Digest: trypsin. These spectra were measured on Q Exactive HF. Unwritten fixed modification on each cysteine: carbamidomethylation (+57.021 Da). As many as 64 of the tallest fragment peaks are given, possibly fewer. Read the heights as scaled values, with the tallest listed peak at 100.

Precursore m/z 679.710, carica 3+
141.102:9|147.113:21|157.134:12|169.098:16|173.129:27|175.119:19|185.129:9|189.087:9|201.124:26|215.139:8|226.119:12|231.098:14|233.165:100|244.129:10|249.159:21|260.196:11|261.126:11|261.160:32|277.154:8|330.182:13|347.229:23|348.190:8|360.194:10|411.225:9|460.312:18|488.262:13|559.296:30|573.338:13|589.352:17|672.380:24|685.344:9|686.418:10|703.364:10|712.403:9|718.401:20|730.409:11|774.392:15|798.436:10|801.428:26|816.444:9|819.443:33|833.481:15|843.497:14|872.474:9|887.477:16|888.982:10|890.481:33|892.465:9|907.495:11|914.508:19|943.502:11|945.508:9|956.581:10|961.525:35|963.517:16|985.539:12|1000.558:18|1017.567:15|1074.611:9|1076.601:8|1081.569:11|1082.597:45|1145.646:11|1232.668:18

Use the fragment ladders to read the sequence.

The precursor at m/z 679.710, charge 3+, has a neutral mass of 2036.108 Da.

y series, C-terminal residue first, counted from water plus a proton (19.018):
y1 147.113: +128.095 = K
y2 260.196: +113.083 = L/I
y3 347.229: +87.033 = S
y4 460.312: +113.083 = L/I
y5 589.352: +129.040 = E
y6 718.401: +129.049 = E
y7 819.443: +101.042 = T
y8 890.481: +71.038 = A
y9 961.525: +71.044 = A
y10 1074.611: +113.086 = L/I
y11 1145.646: +71.035 = A
y12 1232.668: +87.022 = S
Gap from the last y ion to MH+: 804.45 = unidentified residues

With a proton (1.007) as the starting point, the b ladder from the N-terminus reads:
b2 261.160: +260.153 = maybe F + L/I; order not shown
b3 348.190: +87.030 = S
b? 892.465: +544.275 = unidentified residues
b? 963.517: +71.052 = A
b? 1076.601: +113.084 = L/I

Between the cleavages of b 348.190 and y 1232.668, by the precursor mass: 457.26 = unidentified residues

What the steps support is <260.153>S<457.26>SALAATEELSLK; they leave the rest open. Each L may be isoleucine.

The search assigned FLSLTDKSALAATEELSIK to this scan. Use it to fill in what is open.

260.153 = FL (calculated 260.152)
457.26 = LTDK (calculated 457.254)
Its calculated mass is 2036.104 Da, and the precursor gives 2036.108.

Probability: 0.99
Assigned peaks:
m/z 147.11: y1
m/z 260.20: y2
m/z 347.23: y3
m/z 460.31: y4
m/z 589.35: y5
m/z 718.40: y6
m/z 819.44: y7
m/z 890.48: y8
m/z 961.53: y9
m/z 1074.61: y10
m/z 1145.65: y11
m/z 1232.67: y12
m/z 888.98: y17 2+
m/z 945.51: y18 2+
m/z 261.16: b2
m/z 348.19: b3
m/z 892.47: b8
m/z 963.52: b9
m/z 1076.60: b10
m/z 801.43: y7-H2O
m/z 872.47: y8-H2O
m/z 943.50: y9-H2O
m/z 672.38: y13-NH3 2+
m/z 330.18: b3-H2O
m/z 233.17: a2
m/z 157.13: int. AL-CO
m/z 173.13: int. LS-CO
m/z 185.13: int. AL
m/z 201.12: int. LS
m/z 215.14: int. LT
m/z 231.10: int. TE
m/z 244.13: int. DK